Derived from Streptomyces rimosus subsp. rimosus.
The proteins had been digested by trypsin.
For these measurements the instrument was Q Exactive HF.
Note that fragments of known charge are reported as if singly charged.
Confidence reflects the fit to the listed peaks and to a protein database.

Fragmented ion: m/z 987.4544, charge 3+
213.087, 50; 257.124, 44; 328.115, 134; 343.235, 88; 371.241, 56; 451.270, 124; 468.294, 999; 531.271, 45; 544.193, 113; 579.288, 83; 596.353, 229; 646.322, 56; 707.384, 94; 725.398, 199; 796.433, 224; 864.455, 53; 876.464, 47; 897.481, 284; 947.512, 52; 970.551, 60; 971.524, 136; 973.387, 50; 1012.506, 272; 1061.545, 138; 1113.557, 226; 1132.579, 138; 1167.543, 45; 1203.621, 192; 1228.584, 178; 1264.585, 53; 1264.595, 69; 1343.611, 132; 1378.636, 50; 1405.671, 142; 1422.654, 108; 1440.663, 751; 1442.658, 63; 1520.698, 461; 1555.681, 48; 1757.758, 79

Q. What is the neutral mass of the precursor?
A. By the relation M = (m/z − 1.00728) × 3, M is 2959.341 Da.

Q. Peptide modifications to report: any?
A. No, nothing to report.

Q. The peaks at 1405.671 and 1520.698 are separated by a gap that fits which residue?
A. That is a gap of 115.027, so it matches aspartate (D) (residue mass 115.027).

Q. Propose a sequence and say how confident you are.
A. AAGGPPGAKPAADAASDDPDDTDTAEQPPVR
ID confidence: 99%

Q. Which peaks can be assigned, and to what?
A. 371.241 y3; 468.294 y4; 596.353 y5; 725.398 y6; 796.433 y7; 897.481 y8; 1012.506 y9; 1113.557 y10; 1228.584 y11; 1343.611 y12; 1440.663 y13; 1555.681 y14; 1757.758 y16; 257.124 b4; 579.288 b8; 707.384 b9; 1061.545 b13; 531.271 b13++; 1132.579 b14; 1203.621 b15; 1405.671 b17; 1520.698 b18; 451.270 y4-NH3; 1422.654 y13-H2O; 213.087 int. DP; 328.115 int. DDP; 544.193 int. PDDTD

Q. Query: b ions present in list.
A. b4, b8, b9, b13, b14, b15, b17 and b18.